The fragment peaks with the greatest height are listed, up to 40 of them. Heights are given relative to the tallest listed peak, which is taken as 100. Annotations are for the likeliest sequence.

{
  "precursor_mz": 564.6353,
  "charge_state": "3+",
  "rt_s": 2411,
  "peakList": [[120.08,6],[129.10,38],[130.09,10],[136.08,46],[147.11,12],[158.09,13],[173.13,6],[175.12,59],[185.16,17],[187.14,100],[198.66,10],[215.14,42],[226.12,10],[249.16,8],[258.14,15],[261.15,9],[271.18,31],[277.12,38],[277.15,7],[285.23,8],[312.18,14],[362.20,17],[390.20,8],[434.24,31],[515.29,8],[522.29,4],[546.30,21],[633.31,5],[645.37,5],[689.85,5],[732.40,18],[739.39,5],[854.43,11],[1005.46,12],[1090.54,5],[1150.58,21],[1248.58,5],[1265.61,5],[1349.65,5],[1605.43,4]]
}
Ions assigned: y1+ +K 147.11, y2+ +N 261.15, y3+ +T 362.20, y10+ 1150.58, y11+ +N(deam) 1265.61, y11++ 633.31, y12++ +I 689.85, y13++ +V 739.39, b2+ +TL 215.14, y1-H2O+ 129.10, y1-NH3+ 130.09, y11-NH3+ 1248.58, a2+ 187.14, imm Y 136.08
Best hit: TLVIN(deam)SRPGEVYTNK
How sure: 95%
Molecular formula: C74H122N20O25
Calculated monoisotopic mass: 1690.8890 Da
Precursor mass error: -2.9 ppm
Cleavages seen: 7 of 14
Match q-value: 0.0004
Protein: Putative hsp40, subfamily A, members 1,2,4 (G4V805)
Protein positions: 284-298
Protein's organism: Schistosoma mansoni
Neutral mass: 1690.884 Da
Residues the ladder does not order: T1-L2, S6-Y12

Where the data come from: Sample origin: Schistosoma mansoni. Reanalysis of shotgun proteomics data from dissected esophageal fragments of adult Schistosoma mansoni worms, aimed at characterising esophageal gland proteins (such as MEG proteins) as potential vaccine antigens. The original design compared esophageal fragments with the posterior male body as a reference proteome. Recorded for this sample: material: esophageal fragment of adult worm; time: adult, 45 days after mouse infection. The digest was prepared with trypsin. The instrument was Q Exactive HF.